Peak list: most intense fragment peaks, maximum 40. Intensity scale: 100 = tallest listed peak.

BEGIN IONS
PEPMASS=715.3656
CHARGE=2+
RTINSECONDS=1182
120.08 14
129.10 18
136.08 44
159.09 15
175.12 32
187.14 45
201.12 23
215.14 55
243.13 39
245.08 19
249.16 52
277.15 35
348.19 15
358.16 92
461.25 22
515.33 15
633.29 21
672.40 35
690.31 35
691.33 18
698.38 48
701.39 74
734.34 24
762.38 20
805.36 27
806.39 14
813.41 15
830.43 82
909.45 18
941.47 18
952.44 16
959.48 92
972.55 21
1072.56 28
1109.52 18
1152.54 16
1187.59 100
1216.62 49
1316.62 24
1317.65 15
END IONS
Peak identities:
175.12 → y1 +R
515.33 → y4 +QVI
701.39 → y6 +GQ[+0.9840]
830.43 → y7 +E
959.48 → y8 +E
1072.56 → y9 +L
1187.59 → y10 +D
243.13 → b2 +IE
358.16 → b3 +D
813.41 → y7-NH3
941.47 → y8-H2O
215.14 → a2
245.08 → internal-ED
Candidate sequences:
1. IEDLEEGQ[+0.9840]QVIR, probability 0.90
2. IEDLEEGQQ[+0.9840]VIR, probability 0.10
The peaks do not settle the modification site.
Chemical formula: C60H100N16O24
Bonds covered: 7 of 11
Species: Homo sapiens

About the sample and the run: The sample under study is from Homo sapiens. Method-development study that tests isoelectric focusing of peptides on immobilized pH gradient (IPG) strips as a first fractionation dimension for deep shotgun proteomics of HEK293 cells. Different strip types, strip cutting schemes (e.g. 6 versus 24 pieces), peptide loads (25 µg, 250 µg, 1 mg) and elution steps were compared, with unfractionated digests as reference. Peptides were produced with trypsin as the protease. Which fragmentation method? HCD.